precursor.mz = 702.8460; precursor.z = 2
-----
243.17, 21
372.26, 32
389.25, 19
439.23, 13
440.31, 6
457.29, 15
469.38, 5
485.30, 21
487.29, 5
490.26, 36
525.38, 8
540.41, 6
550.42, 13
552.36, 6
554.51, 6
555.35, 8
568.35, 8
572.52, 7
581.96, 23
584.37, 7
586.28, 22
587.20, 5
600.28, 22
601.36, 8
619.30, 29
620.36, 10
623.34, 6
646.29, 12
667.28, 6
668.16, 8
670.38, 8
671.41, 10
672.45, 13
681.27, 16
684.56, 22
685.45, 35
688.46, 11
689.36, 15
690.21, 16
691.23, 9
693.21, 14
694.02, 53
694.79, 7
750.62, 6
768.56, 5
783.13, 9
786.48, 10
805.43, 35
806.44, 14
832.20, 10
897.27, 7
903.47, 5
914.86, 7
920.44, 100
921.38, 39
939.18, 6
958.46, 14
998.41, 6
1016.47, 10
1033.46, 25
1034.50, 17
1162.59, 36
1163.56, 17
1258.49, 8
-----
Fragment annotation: b2 243.17 | b3 372.26 | y3 389.25 | a4 457.29 | b4 485.30 | y4 490.26 | y10^2 581.96 | b5 600.28 | y5 619.30 | y5 13C 620.36 | y11^2 646.29 | a6 671.41 | b6-H2O 681.27 | y6-NH3 689.36 | prec-H2O^2 694.02 | b7 786.48 | y7 805.43 | y7 13C 806.44 | y8-NH3 903.47 | y8 920.44 | y8 13C 921.38 | b9-H2O 998.41 | b9 1016.47 | y9 1033.46 | y9 13C 1034.50 | y10 1162.59 | y10 13C 1163.56 | b11 1258.49
Ranked matches: {"LEEIDVSETNQK": "99%"}
Modifications: none; Chemical formula: C58H97N15O25; Precursor error: -0.4 ppm; Explained intensity: 65%; Bond coverage: 9 of 11; Measured neutral mass: 1403.677 Da

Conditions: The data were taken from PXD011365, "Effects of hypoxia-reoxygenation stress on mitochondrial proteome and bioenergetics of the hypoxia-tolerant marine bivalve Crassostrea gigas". The analysed material came from Magallana gigas. Sample conditions: material: gill mitochondria; extract: phosphoprotein-enriched mitochondrial proteins. The enzyme used for digestion was trypsin. Fragment tolerance: 0.5 m/z.